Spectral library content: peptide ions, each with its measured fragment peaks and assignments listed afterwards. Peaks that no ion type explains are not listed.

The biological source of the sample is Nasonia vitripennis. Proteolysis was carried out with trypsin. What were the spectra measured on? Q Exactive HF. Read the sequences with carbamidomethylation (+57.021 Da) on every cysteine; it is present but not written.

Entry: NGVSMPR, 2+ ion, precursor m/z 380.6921
BEGIN PEAKS
70.066[93] imm(P)
72.081[351] imm(V)
87.056[132] a1
144.077[116] a2
172.071[482] b2
175.119[234] y1
254.113[105] b3-NH3
255.145[122] y2-NH3
271.140[203] b3
272.171[211] y2
403.213[129] y3
490.243[999] y4
589.318[94] y5
END PEAKS
Certainty: almost certain, 99%